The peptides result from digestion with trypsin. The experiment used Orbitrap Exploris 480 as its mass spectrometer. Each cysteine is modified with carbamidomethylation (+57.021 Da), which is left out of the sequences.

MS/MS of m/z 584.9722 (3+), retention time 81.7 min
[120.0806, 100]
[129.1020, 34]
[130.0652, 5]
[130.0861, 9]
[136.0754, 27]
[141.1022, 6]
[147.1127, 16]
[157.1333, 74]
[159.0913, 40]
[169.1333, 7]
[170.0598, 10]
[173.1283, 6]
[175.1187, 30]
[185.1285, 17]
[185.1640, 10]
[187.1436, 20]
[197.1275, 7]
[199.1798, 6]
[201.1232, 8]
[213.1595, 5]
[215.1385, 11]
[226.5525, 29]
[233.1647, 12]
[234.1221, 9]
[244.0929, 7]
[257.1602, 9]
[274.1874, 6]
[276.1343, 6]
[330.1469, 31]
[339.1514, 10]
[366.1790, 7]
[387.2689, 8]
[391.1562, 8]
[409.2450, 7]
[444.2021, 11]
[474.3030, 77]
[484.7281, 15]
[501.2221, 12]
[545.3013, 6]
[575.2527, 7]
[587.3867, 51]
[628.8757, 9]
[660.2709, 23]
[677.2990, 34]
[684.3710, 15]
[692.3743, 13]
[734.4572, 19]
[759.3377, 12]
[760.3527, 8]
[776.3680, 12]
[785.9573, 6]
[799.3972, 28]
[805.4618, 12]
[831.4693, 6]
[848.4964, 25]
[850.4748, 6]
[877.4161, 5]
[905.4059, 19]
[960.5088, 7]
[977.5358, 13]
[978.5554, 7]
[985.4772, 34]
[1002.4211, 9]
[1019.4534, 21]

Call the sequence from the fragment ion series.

The neutral mass is 1751.895 Da for the 3+ precursor at m/z 584.9722.

Beginning at water plus a proton (19.018), read the y ions from the C-terminus:
y1 175.1187: +156.1009 = R
y2 274.1874: +99.0687 = V
y3 387.2689: +113.0815 = L/I
y4 474.3030: +87.0341 = S
y5 587.3867: +113.0837 = L/I
y6 734.4572: +147.0705 = F
y7 848.4964: +114.0392 = N
y8 977.5358: +129.0394 = E
MH+ exceeds the last y ion by 775.37, corresponding to an open gap

b ladder (N-terminus first), start = proton (1.007):
b ion 677.2990: +676.2917 = an open gap
b ion 776.3680: +99.0690 = V
b ion 905.4059: +129.0379 = E
b ion 1019.4534: +114.0475 = N

Reading, N- to C-terminus: <676.2917>VENFLSLVR (unresolved stretches are given as masses). L is written for L/I.

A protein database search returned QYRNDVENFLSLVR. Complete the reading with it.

QYRND accounts for the 676.2917 gap (calc. 676.293).
Whole peptide: calculated 1751.895 Da, measured 1751.895.

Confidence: high
Peak annotations: imm F (120.0806); imm Y (136.0754); int LS-CO (173.1283); y1 (175.1187); int LV-CO (185.1640); int LS (201.1232); int LV (213.1595); int EN (244.0929); y2-NH3 (257.1602); y2 (274.1874); b5-H2O++ (330.1469); b5++ (339.1514); y3 (387.2689); b7-H2O++ (444.2021); y4 (474.3030); b8-H2O++ (501.2221); b9-NH3++ (575.2527); y5 (587.3867); b5-NH3 (660.2709); b5 (677.2990); y6 (734.4572); b6-NH3 (759.3377); b6 (776.3680); y7-NH3 (831.4693); y7 (848.4964); a7 (877.4161); b7 (905.4059); y8-NH3 (960.5088); y8 (977.5358); b8-NH3 (1002.4211); b8 (1019.4534)